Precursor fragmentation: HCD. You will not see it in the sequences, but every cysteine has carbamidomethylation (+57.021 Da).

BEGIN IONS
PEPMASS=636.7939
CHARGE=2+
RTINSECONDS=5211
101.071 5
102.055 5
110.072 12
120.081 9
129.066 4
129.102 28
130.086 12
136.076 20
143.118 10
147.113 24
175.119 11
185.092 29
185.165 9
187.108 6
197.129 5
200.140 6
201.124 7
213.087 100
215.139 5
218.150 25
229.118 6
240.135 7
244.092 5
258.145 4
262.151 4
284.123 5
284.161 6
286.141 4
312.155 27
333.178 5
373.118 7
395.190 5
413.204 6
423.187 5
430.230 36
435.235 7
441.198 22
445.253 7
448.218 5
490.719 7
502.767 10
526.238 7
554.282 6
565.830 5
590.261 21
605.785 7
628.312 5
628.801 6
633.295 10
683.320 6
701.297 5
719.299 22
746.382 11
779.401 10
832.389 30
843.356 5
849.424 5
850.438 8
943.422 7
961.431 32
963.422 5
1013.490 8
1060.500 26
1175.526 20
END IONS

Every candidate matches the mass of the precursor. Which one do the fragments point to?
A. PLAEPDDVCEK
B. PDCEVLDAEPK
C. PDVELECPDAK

Selected: C, PDVELECPDAK. Matched fragment ions of the b and y series: 2 for A, 5 for B and 16 for C.

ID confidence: almost certain, 99%
Annotated peaks:
y1	147.113
y2	218.150
y3	333.178
y4	430.230
y5	590.261
y6	719.299
y7	832.389
y8	961.431
y9	1060.500
y10	1175.526
b2	213.087
b3	312.155
b4	441.198
b5	554.282
b6	683.320
b7	843.356
y1-H2O	129.102
y1-NH3	130.086
y2-H2O	200.140
y2-NH3	201.124
y4-NH3	413.204
y6-H2O	701.297
y8-H2O	943.422
b4-H2O	423.187
a2	185.092
a3	284.161
internal VE	229.118
internal PDA	284.123
internal CPD	373.118
Imm-E	102.055